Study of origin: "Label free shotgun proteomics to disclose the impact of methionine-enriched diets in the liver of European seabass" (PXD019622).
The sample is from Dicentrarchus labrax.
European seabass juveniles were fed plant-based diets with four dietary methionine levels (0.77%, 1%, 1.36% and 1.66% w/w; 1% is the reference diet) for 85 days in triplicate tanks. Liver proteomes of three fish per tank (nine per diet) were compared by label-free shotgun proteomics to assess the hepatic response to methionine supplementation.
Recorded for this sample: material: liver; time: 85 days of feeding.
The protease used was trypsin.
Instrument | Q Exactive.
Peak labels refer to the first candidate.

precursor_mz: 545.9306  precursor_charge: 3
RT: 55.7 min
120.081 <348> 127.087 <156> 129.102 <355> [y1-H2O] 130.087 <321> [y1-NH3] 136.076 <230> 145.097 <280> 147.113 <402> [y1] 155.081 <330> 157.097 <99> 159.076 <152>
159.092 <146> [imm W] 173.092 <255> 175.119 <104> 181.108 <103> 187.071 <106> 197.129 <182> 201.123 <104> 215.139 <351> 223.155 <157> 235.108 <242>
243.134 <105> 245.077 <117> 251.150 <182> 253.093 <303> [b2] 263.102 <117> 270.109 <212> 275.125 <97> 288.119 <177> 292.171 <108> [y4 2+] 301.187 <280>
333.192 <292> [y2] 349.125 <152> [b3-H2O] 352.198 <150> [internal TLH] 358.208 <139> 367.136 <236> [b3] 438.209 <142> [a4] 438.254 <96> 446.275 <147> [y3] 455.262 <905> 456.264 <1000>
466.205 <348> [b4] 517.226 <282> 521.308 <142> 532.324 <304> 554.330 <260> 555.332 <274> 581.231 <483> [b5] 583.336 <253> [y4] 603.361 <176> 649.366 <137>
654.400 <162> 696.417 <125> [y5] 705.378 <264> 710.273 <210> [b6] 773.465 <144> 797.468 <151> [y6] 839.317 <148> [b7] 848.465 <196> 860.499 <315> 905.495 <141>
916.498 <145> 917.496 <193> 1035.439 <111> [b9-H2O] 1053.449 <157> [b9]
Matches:
- HDNVDEETLHIWK - 0.99
PTMs: none
Elemental formula: C72H106N20O24
Theoretical neutral mass: 1634.7689 Da
Error: +0.7 ppm
Share of listed intensity explained: 33%
Cleavages seen: 11 of 12
Source protein: Plexin b2a, tandem duplicate 1 (LOC127358667, A0A8C4EG40)
Protein positions: 1695-1707
Organism: Dicentrarchus labrax
Precursor neutral mass: 1634.770 Da
Order taken from the database: H1-D2